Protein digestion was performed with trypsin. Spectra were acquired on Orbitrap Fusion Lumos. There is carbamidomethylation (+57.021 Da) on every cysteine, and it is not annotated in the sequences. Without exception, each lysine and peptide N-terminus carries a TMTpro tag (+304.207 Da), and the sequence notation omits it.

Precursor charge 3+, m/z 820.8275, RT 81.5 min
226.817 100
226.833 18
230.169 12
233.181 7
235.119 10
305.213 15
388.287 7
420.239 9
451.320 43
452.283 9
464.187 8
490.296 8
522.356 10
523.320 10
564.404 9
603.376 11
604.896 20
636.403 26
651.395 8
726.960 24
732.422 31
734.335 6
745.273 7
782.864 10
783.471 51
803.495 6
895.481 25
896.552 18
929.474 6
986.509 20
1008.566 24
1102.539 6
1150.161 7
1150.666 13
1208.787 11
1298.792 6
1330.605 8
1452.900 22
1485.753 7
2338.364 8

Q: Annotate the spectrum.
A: 305.213 is cleaved tag | 451.320 is y1 | 490.296 is b2 | 564.404 is y2 | 603.376 is b3 | 604.896 is y5^2 | 726.960 is y7^2 | 732.422 is b4 | 895.481 is b5 | 1008.566 is b6 | 1208.787 is y5 | 1452.900 is y7

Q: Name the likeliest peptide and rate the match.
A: GQIEYIPFPDKLK (prob. 0.99)

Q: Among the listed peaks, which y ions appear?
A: y1, y2, y5 and y7.

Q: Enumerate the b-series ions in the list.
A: b2, b3, b4, b5 and b6.

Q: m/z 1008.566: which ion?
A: m/z 1008.566: b6, the first 6 residues (GQIEYI), charge 1+.